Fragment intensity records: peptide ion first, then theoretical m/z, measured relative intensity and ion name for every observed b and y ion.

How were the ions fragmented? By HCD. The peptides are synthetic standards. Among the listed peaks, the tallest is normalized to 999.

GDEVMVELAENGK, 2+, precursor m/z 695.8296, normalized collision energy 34
- 147.113;999 <y1>
- 173.056;466 <b2>
- 204.134;202 <y2>
- 302.098;704 <b3>
- 318.177;420 <y3>
- 401.167;227 <b4>
- 430.230;440 <y8^2>
- 447.220;135 <y4>
- 518.257;390 <y5>
- 631.341;234 <y6>
- 760.384;389 <y7>
- 859.452;575 <y8>
- 990.492;454 <y9>

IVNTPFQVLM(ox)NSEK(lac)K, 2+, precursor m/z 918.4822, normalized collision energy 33
- 147.113;296 <y1>
- 213.160;999 <b2>
- 327.203;785 <b3>
- 347.229;554 <y2>
- 428.250;214 <b4>
- 476.271;155 <y3>
- 563.304;171 <y4>
- 677.346;316 <y5>
- 824.382;335 <y6>
- 937.466;515 <y7>
- 1036.534;175 <y8>
- 1164.593;172 <y9>
- 1408.714;262 <y11>

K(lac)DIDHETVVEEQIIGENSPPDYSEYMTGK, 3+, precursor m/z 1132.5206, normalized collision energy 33
- 147.113;485 <y1>
- 619.799;638 <b10^2>
- 644.282;499 <y11^2>
- 815.360;411 <y7>
- 1010.479;688 <b8>
- 1011.487;398 <b17^2>
- 1109.547;988 <b9>
- 1238.590;693 <b10>
- 1287.556;999 <y11>

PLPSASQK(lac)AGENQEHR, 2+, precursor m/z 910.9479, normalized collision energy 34
- 175.119;132 <y1>
- 211.144;119 <b2>
- 312.178;181 <y2>
- 683.322;102 <y5>
- 713.837;72 <y12^2>
- 757.353;76 <y13^2>
- 805.880;999 <y14^2>
- 862.422;76 <y15^2>
- 869.386;376 <y7>
- 940.423;569 <y8>
- 1140.539;218 <y9>
- 1268.598;99 <y10>
- 1355.630;309 <y11>
- 1426.667;125 <y12>
- 1513.699;75 <y13>
- 1610.752;220 <y14>

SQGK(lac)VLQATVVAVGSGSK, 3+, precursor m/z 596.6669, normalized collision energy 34
- 147.113;73 <y1>
- 216.098;205 <b2>
- 234.145;62 <y2>
- 267.648;8 <y6^2>
- 273.119;39 <b3>
- 286.656;14 <b5^2>
- 291.166;114 <y3>
- 343.198;93 <b6^2>
- 352.701;17 <y8^2>
- 378.198;156 <y4>
- 402.235;4 <y9^2>
- 407.227;108 <b7^2>
- 435.220;555 <y5>
- 442.745;61 <b8^2>
- 452.759;7 <y10^2>
- 473.235;236 <b4>
- 493.269;49 <b9^2>
- 534.288;581 <y6>
- 542.803;6 <b10^2>
- 552.306;57 <y12^2>
- 572.304;401 <b5>
- 592.338;9 <b11^2>
- 605.325;830 <y7>
- 685.388;200 <b6>
- 704.394;999 <y8>
- 749.417;5 <b15^2>
- 803.462;305 <y9>
- 813.446;131 <b7>
- 884.484;98 <b8>
- 904.510;228 <y10>
- 975.547;157 <y11>
- 985.531;66 <b9>
- 1084.600;29 <b10>
- 1103.605;33 <y12>
- 1216.690;17 <y13>
- 1254.705;4 <b12>

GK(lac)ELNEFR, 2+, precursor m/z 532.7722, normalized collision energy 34
- 175.119;231 <y1>
- 258.145;297 <b2>
- 322.187;203 <y2>
- 387.187;103 <b3>
- 404.203;15 <y6^2>
- 451.230;65 <y3>
- 504.261;32 <y7^2>
- 565.273;205 <y4>
- 678.357;391 <y5>
- 807.400;999 <y6>

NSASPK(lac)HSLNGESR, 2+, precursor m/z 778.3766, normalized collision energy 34
- 202.082;580 <b2>
- 262.151;307 <y2>
- 273.119;369 <b3>
- 360.151;202 <b4>
- 450.220;190 <y8^2>
- 598.805;456 <y10^2>
- 762.374;393 <y7>
- 899.433;559 <y8>
- 1099.549;258 <y9>
- 1196.602;999 <y10>
- 1283.634;280 <y11>

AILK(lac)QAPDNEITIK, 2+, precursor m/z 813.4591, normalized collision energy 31
- 147.113;172 <y1>
- 185.128;606 <b2>
- 260.197;95 <y2>
- 298.213;191 <b3>
- 361.245;239 <y3>
- 465.251;21 <y8^2>
- 474.329;92 <y4>
- 498.329;173 <b4>
- 564.798;6 <y10^2>
- 603.371;52 <y5>
- 626.387;94 <b5>
- 633.340;12 <b11^2>
- 664.856;143 <y11^2>
- 697.424;92 <b6>
- 717.414;169 <y6>
- 832.441;59 <y7>
- 929.494;999 <y8>
- 1000.531;819 <y9>
- 1128.589;315 <y10>
- 1152.589;6 <b10>
- 1328.706;204 <y11>
- 1441.790;81 <y12>